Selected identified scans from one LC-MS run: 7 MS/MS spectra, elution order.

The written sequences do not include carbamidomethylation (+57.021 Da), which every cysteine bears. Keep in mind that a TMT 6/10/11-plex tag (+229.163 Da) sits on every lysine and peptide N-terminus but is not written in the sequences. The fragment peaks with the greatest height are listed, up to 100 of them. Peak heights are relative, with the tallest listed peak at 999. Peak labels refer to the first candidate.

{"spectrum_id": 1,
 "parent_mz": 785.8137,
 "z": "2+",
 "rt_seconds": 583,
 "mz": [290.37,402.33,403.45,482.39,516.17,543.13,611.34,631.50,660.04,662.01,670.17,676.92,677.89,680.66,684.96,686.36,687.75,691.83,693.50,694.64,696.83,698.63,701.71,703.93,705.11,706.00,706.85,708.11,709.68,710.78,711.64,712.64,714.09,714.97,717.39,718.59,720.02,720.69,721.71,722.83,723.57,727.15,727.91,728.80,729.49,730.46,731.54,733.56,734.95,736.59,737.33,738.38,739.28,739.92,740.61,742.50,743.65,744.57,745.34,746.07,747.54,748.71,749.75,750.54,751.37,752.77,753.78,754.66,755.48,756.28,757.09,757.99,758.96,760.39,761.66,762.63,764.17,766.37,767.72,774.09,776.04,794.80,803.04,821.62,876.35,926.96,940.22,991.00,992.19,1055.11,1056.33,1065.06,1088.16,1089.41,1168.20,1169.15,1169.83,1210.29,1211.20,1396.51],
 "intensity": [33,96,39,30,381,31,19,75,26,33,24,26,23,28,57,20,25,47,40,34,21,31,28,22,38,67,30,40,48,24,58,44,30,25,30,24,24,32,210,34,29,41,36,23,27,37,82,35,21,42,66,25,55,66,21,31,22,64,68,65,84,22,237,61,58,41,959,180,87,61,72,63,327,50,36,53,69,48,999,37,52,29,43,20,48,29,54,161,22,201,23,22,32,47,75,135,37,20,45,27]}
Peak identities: y4 = 516.17; b6 = 940.22; b7 = 1055.11; b10 = 1396.51
Peptide call: M[+15.9949]EGM[+15.9949]DDDPEDR
Probability correct: 90%
Other contenders: none
Explained intensity: 9%
Backbone bonds with an ion: 3 of 10
Taxon: Homo sapiens

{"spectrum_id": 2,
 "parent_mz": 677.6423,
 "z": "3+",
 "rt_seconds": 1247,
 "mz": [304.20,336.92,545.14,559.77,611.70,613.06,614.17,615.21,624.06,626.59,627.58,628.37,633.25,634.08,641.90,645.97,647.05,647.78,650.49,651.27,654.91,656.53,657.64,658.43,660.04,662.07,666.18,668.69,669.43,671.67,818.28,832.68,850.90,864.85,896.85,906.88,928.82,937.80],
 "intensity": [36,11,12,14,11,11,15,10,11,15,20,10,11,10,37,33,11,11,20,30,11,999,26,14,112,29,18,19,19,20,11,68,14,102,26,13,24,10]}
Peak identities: y2 = 304.20; b11^2 = 864.85; b12^2 = 928.82; y9-18^2 = 650.49
Peptide call: EQQVYCEEM[+15.9949]REER
Probability correct: 90%
Other contenders: none
Explained intensity: 10%
Backbone bonds with an ion: 2 of 12
Taxon: Homo sapiens

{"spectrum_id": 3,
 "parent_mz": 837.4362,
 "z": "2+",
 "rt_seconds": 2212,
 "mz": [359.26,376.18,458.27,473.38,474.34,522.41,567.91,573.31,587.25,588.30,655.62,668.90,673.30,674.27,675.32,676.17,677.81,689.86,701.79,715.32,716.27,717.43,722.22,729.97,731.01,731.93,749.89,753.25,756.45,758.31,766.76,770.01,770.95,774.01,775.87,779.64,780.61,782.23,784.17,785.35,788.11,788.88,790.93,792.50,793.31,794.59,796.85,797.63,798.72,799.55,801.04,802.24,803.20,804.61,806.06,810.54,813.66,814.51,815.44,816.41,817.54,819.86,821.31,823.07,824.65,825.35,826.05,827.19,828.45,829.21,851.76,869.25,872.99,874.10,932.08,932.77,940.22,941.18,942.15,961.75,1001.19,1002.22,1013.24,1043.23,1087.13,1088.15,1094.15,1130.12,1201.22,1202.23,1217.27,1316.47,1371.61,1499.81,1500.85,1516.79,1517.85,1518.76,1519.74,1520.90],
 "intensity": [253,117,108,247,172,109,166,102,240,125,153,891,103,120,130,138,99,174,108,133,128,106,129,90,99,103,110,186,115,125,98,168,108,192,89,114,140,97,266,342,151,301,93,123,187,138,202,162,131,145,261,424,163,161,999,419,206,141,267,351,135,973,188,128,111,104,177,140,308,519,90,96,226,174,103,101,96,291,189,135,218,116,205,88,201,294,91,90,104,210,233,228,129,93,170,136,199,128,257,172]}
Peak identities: y5 = 673.30; y6 = 801.04; b2 = 458.27; b3 = 587.25; b4 = 674.27; b5 = 802.24; b7 = 1001.19; b5-17 = 785.35; b5-18 or y6-17 = 784.17; parent-18^2 = 828.45; parent-17^2 = 829.21; b5 M+1 = 803.20; b7 M+1 = 1002.22
Peptide call: EVESQAQQQLER
Probability correct: 99%
Other contenders: none
Explained intensity: 17%
Backbone bonds with an ion: 6 of 11
Taxon: Homo sapiens

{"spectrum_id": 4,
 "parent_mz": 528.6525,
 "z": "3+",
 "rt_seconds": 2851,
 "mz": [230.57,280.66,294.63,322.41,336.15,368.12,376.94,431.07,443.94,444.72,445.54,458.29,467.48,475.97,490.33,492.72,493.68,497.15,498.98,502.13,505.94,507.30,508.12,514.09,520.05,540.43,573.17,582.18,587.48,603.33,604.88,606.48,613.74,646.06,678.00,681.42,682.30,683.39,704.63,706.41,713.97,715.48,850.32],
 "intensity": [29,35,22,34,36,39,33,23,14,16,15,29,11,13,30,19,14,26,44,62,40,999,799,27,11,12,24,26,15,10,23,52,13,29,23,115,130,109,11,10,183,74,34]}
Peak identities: y3 = 606.48; b6^2 = 604.88
Peptide call: KM[+15.9949]PFTEK
Probability correct: 90%
Other contenders: none
Explained intensity: 2%
Backbone bonds with an ion: 2 of 6
Taxon: Homo sapiens

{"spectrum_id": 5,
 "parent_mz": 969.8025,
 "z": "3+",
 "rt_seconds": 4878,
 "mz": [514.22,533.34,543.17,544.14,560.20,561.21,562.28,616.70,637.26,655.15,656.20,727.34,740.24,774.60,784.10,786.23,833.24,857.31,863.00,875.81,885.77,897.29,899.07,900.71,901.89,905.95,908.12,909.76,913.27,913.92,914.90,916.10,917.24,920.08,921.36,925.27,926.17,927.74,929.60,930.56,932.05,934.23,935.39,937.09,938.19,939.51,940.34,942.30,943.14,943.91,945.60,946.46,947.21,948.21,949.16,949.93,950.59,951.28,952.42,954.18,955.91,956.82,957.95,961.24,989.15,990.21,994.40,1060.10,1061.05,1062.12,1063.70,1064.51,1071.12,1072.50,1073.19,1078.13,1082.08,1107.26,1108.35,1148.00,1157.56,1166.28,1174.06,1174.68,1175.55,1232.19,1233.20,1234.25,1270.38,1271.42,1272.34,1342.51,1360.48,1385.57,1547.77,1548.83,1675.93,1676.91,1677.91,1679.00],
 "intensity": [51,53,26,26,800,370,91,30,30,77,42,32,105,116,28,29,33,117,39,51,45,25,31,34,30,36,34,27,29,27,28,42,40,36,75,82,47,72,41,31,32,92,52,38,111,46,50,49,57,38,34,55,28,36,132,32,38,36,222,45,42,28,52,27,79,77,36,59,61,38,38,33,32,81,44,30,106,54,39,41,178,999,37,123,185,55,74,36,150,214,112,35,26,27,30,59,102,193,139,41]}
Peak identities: y4 = 560.20; y7 = 833.24; y12 = 1360.48; b3 = 533.34; b9 = 1157.56; b10 = 1270.38; b12 = 1547.77; b12^2 = 774.60; b13 = 1675.93; b20^2 = 1174.68; b5-17 = 727.34; b6-18 = 857.31; b18-18^2 = 1072.50; y4 M+1 = 561.21
Peptide call: TTTPNMNPAINYQPQSSSSVPCQR
Probability correct: 90%
Other contenders: none
Explained intensity: 28%
Backbone bonds with an ion: 7 of 23
Taxon: Homo sapiens

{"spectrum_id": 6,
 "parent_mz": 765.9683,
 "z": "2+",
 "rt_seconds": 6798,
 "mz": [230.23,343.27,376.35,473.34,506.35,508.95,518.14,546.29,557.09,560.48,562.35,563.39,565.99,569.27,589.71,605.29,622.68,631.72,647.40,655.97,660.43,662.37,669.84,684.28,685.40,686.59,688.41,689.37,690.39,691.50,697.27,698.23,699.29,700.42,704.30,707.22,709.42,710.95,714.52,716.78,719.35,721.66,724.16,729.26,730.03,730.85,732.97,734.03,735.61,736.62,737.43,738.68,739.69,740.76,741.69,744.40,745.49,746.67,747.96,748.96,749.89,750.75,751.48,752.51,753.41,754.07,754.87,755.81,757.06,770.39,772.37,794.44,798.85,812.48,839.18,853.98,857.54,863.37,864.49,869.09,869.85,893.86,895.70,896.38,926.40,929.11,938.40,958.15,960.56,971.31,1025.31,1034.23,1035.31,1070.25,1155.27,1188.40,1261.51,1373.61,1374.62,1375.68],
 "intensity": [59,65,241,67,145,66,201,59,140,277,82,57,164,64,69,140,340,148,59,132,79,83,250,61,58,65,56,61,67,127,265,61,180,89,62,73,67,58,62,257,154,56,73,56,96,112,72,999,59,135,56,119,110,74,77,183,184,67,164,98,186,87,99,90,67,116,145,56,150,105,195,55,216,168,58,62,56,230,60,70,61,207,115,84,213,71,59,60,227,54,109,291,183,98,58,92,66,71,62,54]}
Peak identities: y1 = 376.35; y5 = 812.48; y7 = 926.40; y9 = 1188.40; b1 = 343.27; b2 = 506.35; b3 = 605.29; b4 = 662.37; b5 = 719.35; y5-18 = 794.44; parent-18^2 = 757.06
Peptide call: LYVGGPPLEK
Probability correct: 90%
Other contenders: none
Explained intensity: 12%
Backbone bonds with an ion: 6 of 9
Taxon: Homo sapiens

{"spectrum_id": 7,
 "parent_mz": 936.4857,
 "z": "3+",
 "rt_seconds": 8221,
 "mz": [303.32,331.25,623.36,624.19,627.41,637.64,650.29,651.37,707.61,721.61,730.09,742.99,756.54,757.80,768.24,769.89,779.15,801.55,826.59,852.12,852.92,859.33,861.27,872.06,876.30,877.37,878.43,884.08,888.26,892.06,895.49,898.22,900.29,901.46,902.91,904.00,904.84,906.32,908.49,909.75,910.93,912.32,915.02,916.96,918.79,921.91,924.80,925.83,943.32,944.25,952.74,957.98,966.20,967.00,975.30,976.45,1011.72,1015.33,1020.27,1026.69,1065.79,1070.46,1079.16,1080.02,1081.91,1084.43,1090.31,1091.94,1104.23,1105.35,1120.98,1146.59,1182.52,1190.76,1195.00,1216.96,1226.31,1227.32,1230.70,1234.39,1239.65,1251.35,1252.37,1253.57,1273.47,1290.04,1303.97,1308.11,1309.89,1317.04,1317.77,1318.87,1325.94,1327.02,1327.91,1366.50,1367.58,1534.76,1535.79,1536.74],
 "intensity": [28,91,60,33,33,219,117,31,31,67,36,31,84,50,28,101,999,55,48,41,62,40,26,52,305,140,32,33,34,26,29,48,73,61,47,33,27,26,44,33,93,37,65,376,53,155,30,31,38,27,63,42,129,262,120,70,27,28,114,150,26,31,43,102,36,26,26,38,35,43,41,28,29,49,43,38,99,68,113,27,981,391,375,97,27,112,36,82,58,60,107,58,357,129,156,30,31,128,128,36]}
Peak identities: y5 = 650.29; y6 = 779.15; y7 = 876.30; y8 = 975.30; y10 = 1251.35; y11 = 1366.50; y13 = 1534.76; y15^2 = 1026.69; b1 = 331.25; b7 = 1273.47; b7^2 = 637.64; b12^2 = 916.96; b13^2 = 967.00; b15^2 = 1080.02; b19^2 = 1317.04; b6-18 = 898.22; b10-18^2 = 769.89; b19-18^2 = 1308.11; y5 M+1 = 651.37; y7 M+1 = 877.37; y8 M+1 = 976.45; y10 M+1 = 1252.37; y11 M+1 = 1367.58; y13 M+1 = 1535.79
Peptide call: TPAQECKPADFEVPETFLNR
Probability correct: 99%
Other contenders: none
Explained intensity: 46%
Backbone bonds with an ion: 10 of 19
Taxon: Homo sapiens

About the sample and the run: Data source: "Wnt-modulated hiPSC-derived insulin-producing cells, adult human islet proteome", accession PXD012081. Species: Homo sapiens. Recorded for this sample: run type: fraction series; material: hiPSC-derived pancreatic endocrine cells and adult pancreatic islets (mixed in TMT pool); extract: basic pH reversed-phase peptide fraction. The protease used was trypsin. Setup: Orbitrap Fusion, CID. Fragment m/z values are accurate only to about 0.5.